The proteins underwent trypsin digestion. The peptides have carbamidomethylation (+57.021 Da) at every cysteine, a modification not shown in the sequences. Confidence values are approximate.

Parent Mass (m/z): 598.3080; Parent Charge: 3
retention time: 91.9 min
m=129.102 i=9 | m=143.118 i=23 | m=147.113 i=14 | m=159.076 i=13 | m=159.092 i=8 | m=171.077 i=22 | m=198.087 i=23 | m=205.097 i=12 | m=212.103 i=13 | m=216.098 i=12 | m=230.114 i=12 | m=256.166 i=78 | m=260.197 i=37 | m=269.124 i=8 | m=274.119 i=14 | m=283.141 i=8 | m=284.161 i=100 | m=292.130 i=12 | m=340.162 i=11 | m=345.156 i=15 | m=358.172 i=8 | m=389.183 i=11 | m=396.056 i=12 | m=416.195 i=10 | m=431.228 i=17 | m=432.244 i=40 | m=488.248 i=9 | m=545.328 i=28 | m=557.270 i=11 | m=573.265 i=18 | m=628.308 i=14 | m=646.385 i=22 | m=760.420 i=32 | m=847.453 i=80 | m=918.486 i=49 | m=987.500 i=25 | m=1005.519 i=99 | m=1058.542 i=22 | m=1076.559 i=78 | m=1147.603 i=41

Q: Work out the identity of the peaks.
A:
m/z 129.102: y1-H2O
m/z 147.113: y1
m/z 159.076: int(SA)
m/z 171.077: b2
m/z 198.087: int(NT-H2O)
m/z 205.097: int(FG)
m/z 212.103: int(SAA-H2O)
m/z 216.098: int(NT)
m/z 230.114: int(SAA)
m/z 256.166: a3
m/z 260.197: y2
m/z 274.119: int(FGS-H2O)
m/z 284.161: b3
m/z 292.130: int(FGS)
m/z 431.228: b4
m/z 432.244: y4
m/z 488.248: b5
m/z 545.328: y5
m/z 557.270: b6-H2O
m/z 628.308: b7-H2O
m/z 646.385: y6
m/z 760.420: y7
m/z 847.453: y8
m/z 918.486: y9
m/z 987.500: y10-H2O
m/z 1005.519: y10
m/z 1058.542: y11-H2O
m/z 1076.559: y11
m/z 1147.603: y12

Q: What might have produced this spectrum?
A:
#1 (ac)-AGLFGSAAASASNTLGDLK (confidence 99%)

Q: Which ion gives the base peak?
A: For m/z 284.161, the assignment is b3: the first 3 residues (AGL), charge 1+.